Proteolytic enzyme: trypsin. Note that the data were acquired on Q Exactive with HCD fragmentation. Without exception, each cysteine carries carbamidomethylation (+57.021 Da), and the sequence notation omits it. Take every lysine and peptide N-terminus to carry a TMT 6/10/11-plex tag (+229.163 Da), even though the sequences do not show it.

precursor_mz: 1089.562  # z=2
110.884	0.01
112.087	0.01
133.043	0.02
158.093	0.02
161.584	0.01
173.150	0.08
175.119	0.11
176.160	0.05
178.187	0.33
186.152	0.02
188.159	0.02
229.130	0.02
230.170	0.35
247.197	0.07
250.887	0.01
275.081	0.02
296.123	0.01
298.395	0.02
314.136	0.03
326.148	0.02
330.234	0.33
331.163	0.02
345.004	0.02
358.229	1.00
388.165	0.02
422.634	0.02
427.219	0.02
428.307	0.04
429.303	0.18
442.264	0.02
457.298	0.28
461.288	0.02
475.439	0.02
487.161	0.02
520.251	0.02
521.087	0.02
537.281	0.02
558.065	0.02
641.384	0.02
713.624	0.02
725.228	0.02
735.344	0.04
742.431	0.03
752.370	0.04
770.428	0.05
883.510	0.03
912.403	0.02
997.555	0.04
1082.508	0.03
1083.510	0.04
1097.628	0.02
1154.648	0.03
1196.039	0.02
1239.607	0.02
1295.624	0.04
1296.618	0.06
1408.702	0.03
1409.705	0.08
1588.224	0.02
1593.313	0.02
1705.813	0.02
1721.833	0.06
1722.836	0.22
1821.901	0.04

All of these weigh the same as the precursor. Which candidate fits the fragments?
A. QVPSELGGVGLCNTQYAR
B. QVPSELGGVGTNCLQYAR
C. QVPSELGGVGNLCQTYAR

A
Matched b and y ions stand at 14 for A, 12 for B and 11 for C.

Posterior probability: 0.99
Peak assignments: 358.229 b1 | 230.170 intact tag | 330.234 a1 | 457.298 b2 | 429.303 a2 | 175.119 y1 | 1296.618 y12 iso1 | 1721.833 y16 | 770.428 b5 | 752.370 y6 | 735.344 y6-NH3 | 1083.510 y9 iso1 | 997.555 b8 | 1295.624 y12 | 1408.702 y13 | 742.431 a5 | 1082.508 y9 | 314.136 int(PSE) | 883.510 b6 | 641.384 b4 | 912.403 y7 | 537.281 y4 | 520.251 y4-NH3 | 427.219 int(PSEL) | 388.165 int(LCN) | 275.081 int(CN) | 133.043 imm(C(cam)) | 229.130 y2-NH3 | 158.093 y1-NH3 | 296.123 int(PSE-H2O) | 112.087 imm(R-NH3)